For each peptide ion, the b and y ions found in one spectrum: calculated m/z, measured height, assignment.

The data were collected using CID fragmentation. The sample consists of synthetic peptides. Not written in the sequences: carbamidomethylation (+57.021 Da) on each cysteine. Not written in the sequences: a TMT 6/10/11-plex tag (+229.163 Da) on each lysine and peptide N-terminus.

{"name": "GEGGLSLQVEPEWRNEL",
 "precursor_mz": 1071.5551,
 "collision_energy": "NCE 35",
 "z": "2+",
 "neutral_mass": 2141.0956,
 "peaks": [[416.234, 70, "b2"], [473.256, 30, "b3"], [530.277, 60, "b4"], [531.289, 40, "y4"], [586.291, 40, "y9++"], [643.361, 80, "b5"], [717.368, 300, "y5"], [730.393, 190, "b6"], [750.378, 20, "y12++"], [806.920, 10, "y13++"], [835.431, 50, "y14++"], [843.477, 1000, "b7"], [846.410, 40, "y6"], [863.942, 10, "y15++"], [884.465, 110, "b14++"], [928.463, 50, "y16++"], [941.486, 190, "b15++"], [943.463, 540, "y7"], [971.536, 330, "b8"], [1006.008, 300, "b16++"], [1171.574, 80, "y9"], [1199.647, 410, "b10"], [1296.700, 20, "b11"], [1299.633, 60, "y10"], [1412.717, 30, "y11"], [1425.742, 130, "b12"], [1499.749, 60, "y12"], [1612.833, 20, "y13"], [1669.854, 10, "y14"], [1726.876, 40, "y15"]]}

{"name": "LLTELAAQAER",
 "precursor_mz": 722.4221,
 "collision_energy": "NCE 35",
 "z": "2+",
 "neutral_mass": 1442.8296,
 "peaks": [[343.254, 565, "b1"], [375.199, 43, "y3"], [456.338, 478, "b2"], [503.257, 58, "y4"], [551.299, 14, "y10++"], [557.386, 261, "b3"], [574.294, 261, "y5"], [645.331, 333, "y6"], [686.429, 826, "b4"], [758.416, 609, "y7"], [799.513, 507, "b5"], [870.550, 623, "b6"], [887.458, 435, "y8"], [941.587, 406, "b7"], [988.506, 710, "y9"], [1069.646, 217, "b8"], [1101.590, 1000, "y10"], [1140.683, 130, "b9"], [1269.725, 275, "b10"]]}

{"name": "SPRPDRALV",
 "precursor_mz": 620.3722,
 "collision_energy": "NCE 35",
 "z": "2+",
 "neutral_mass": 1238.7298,
 "peaks": [[317.202, 90, "b1"], [391.722, 120, "b5++"], [413.748, 10, "y7++"], [458.309, 640, "y4"], [462.275, 110, "y8++"], [469.772, 120, "b6++"], [505.291, 80, "b7++"], [561.833, 570, "b8++"], [570.356, 1000, "b3"], [573.336, 30, "y5"], [667.409, 10, "b4"], [670.388, 130, "y6"], [782.436, 670, "b5"], [923.542, 40, "y8"]]}

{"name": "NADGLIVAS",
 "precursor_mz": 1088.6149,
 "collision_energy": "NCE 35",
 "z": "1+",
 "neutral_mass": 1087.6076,
 "peaks": [[344.213, 77, "b1"], [415.250, 115, "b2"], [530.277, 1000, "b3"], [587.299, 231, "b4"], [700.383, 885, "b5"], [813.467, 961, "b6"], [912.535, 615, "b7"], [983.572, 269, "b8"]]}

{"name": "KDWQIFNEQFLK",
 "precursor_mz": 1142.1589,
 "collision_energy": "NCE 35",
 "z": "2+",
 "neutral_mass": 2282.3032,
 "peaks": [[376.276, 280, "y1"], [489.360, 180, "y2"], [587.428, 210, "b1"], [636.428, 190, "y3"], [638.876, 20, "b6++"], [695.898, 60, "b7++"], [702.455, 1000, "b2"], [760.419, 110, "b8++"], [764.487, 220, "y4"], [824.448, 130, "b9++"], [848.948, 10, "y11++"], [888.534, 120, "b3"], [893.529, 150, "y5"], [897.983, 200, "b10++"], [954.525, 110, "b11++"], [1007.572, 230, "y6"], [1016.593, 450, "b4"], [1129.677, 150, "b5"], [1154.641, 250, "y7"], [1267.725, 210, "y8"], [1276.745, 160, "b6"], [1390.788, 190, "b7"], [1395.783, 110, "y9"], [1519.831, 260, "b8"], [1581.863, 680, "y10"], [1647.890, 160, "b9"], [1696.890, 170, "y11"], [1794.958, 140, "b10"], [1908.042, 200, "b11"]]}

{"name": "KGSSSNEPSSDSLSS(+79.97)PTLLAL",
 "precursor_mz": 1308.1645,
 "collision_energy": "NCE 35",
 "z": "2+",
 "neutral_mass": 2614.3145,
 "peaks": [[587.428, 40, "b1"], [627.408, 120, "y6"], [644.450, 20, "b2"], [710.378, 20, "b10++"], [731.482, 40, "b3"], [767.891, 140, "b11++"], [794.406, 50, "y7"], [811.407, 30, "b12++"], [818.514, 50, "b4"], [867.949, 270, "b13++"], [881.438, 10, "y8"], [905.546, 30, "b5"], [911.465, 70, "b14++"], [994.522, 60, "y9"], [1019.589, 130, "b6"], [1081.554, 100, "y10"], [1094.015, 60, "b17++"], [1148.631, 1000, "b7"], [1150.557, 140, "b18++"], [1196.581, 50, "y11"], [1207.099, 520, "b19++"], [1242.617, 410, "b20++"], [1245.684, 70, "b8"], [1283.613, 20, "y12"], [1332.716, 50, "b9"], [1370.645, 10, "y13"], [1419.748, 40, "b10"], [1467.698, 130, "y14"], [1534.775, 480, "b11"], [1621.807, 40, "b12"], [1734.891, 290, "b13"], [1821.923, 30, "b14"], [1988.921, 10, "b15"]]}

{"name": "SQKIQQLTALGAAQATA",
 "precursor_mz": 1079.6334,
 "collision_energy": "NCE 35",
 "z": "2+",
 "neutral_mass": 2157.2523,
 "peaks": [[445.261, 30, "b2"], [532.273, 30, "y6"], [589.294, 20, "y7"], [693.429, 110, "b8++"], [702.378, 60, "y8"], [728.948, 240, "b9++"], [773.415, 50, "y9"], [785.490, 470, "b10++"], [802.519, 130, "b3"], [814.001, 510, "b11++"], [849.519, 480, "b12++"], [857.507, 50, "y15++"], [874.463, 50, "y10"], [885.038, 380, "b13++"], [915.603, 160, "b4"], [921.536, 70, "y16++"], [949.067, 560, "b14++"], [984.586, 710, "b15++"], [987.547, 90, "y11"], [1035.110, 1000, "b16++"], [1043.661, 380, "b5"], [1115.605, 30, "y12"], [1171.720, 90, "b6"], [1243.664, 40, "y13"], [1284.804, 130, "b7"], [1356.748, 20, "y14"], [1385.852, 100, "b8"], [1456.889, 120, "b9"], [1569.973, 160, "b10"], [1626.994, 40, "b11"], [1698.031, 20, "b12"], [1769.068, 60, "b13"]]}

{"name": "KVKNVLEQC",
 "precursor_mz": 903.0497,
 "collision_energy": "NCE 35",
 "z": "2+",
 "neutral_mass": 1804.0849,
 "peaks": [[579.402, 210, "b4++"], [587.428, 120, "b1"], [628.937, 270, "b5++"], [685.479, 410, "b6++"], [686.497, 60, "b2"], [750.000, 1000, "b7++"], [762.345, 20, "y6"], [814.029, 630, "b8++"], [1043.754, 40, "b3"], [1119.603, 90, "y7"], [1157.797, 40, "b4"], [1218.671, 90, "y8"], [1256.866, 40, "b5"], [1369.950, 40, "b6"], [1498.992, 50, "b7"]]}

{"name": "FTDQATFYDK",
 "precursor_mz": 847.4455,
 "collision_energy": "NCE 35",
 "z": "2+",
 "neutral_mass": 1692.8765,
 "peaks": [[376.276, 550, "y1"], [377.239, 180, "b1"], [478.286, 50, "b2"], [491.303, 70, "y2"], [593.313, 1000, "b3"], [654.366, 150, "y3"], [659.330, 10, "y9++"], [721.372, 120, "b4"], [792.409, 160, "b5"], [801.434, 130, "y4"], [893.457, 80, "b6"], [902.482, 210, "y5"], [973.519, 140, "y6"], [1040.525, 100, "b7"], [1101.578, 510, "y7"], [1203.588, 80, "b8"], [1216.605, 90, "y8"], [1317.652, 200, "y9"], [1318.615, 660, "b9"]]}

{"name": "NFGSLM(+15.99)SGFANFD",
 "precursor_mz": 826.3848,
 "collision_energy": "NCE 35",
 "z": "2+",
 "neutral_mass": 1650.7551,
 "peaks": [[281.113, 138, "y2"], [344.213, 69, "b1"], [395.156, 138, "y3"], [466.193, 379, "y4"], [491.282, 207, "b2"], [548.303, 103, "b3"], [613.262, 69, "y5"], [635.335, 138, "b4"], [670.283, 103, "y6"], [748.419, 448, "b5"], [757.315, 621, "y7"], [895.455, 1000, "b6"], [904.351, 207, "y8"], [982.487, 172, "b7"], [1017.435, 69, "y9"], [1039.508, 241, "b8"], [1104.467, 34, "y10"], [1161.488, 138, "y11"], [1186.576, 621, "b9"], [1257.614, 414, "b10"], [1308.557, 69, "y12"], [1371.656, 172, "b11"]]}

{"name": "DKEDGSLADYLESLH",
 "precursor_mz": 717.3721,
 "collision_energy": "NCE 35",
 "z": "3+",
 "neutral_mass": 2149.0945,
 "peaks": [[269.161, 20, "y2"], [345.197, 50, "b1"], [351.731, 10, "b2++"], [356.193, 40, "y3"], [416.252, 40, "b3++"], [473.766, 540, "b4++"], [485.235, 20, "y4"], [502.277, 10, "b5++"], [545.793, 60, "b6++"], [598.320, 20, "y5"], [602.796, 110, "y11++"], [637.853, 120, "b8++"], [660.309, 20, "y12++"], [695.367, 1000, "b9++"], [702.455, 30, "b2"], [761.383, 100, "y6"], [776.898, 430, "b10++"], [831.498, 10, "b3"], [833.440, 270, "b11++"], [876.410, 20, "y7"], [897.962, 630, "b12++"], [903.460, 50, "y14++"], [941.478, 640, "b13++"], [946.525, 70, "b4"], [947.447, 50, "y8"], [998.020, 210, "b14++"], [1203.662, 10, "b7"], [1204.584, 90, "y11"], [1274.699, 10, "b8"]]}

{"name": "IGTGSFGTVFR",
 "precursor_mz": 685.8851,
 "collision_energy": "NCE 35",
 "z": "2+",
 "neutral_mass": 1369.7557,
 "peaks": [[322.187, 40, "y2"], [343.254, 300, "b1"], [400.276, 120, "b2"], [421.256, 30, "y3"], [501.323, 130, "b3"], [514.762, 10, "y10++"], [522.303, 20, "y4"], [558.345, 80, "b4"], [579.325, 90, "y5"], [645.377, 200, "b5"], [726.393, 70, "y6"], [792.445, 150, "b6"], [813.425, 80, "y7"], [849.467, 140, "b7"], [870.447, 240, "y8"], [950.514, 350, "b8"], [971.495, 150, "y9"], [1028.516, 1000, "y10"], [1049.583, 350, "b9"], [1196.651, 250, "b10"]]}

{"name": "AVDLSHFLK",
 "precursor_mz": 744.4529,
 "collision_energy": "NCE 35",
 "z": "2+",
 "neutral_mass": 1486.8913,
 "peaks": [[301.207, 130, "b1"], [376.276, 290, "y1"], [400.276, 120, "b2"], [426.742, 30, "b6++"], [487.305, 10, "y6++"], [489.360, 300, "y2"], [500.277, 30, "b7++"], [515.303, 1000, "b3"], [544.819, 10, "y7++"], [594.353, 40, "y8++"], [628.387, 210, "b4"], [636.428, 360, "y3"], [715.419, 290, "b5"], [773.487, 280, "y4"], [852.478, 200, "b6"], [860.519, 320, "y5"], [973.603, 770, "y6"], [999.546, 220, "b7"], [1088.630, 220, "y7"], [1112.630, 180, "b8"], [1187.699, 130, "y8"]]}

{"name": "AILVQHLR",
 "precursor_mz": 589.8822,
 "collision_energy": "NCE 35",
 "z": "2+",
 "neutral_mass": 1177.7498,
 "peaks": [[175.119, 280, "y1"], [288.203, 290, "y2"], [301.207, 650, "b1"], [326.698, 10, "y5++"], [414.291, 500, "b2"], [425.262, 230, "y3"], [439.782, 40, "y7++"], [446.284, 1000, "b6++"], [502.826, 590, "b7++"], [527.375, 620, "b3"], [553.320, 400, "y4"], [626.444, 320, "b4"], [652.389, 490, "y5"], [754.502, 920, "b5"], [765.473, 710, "y6"], [878.557, 850, "y7"], [891.561, 520, "b6"], [1004.645, 790, "b7"]]}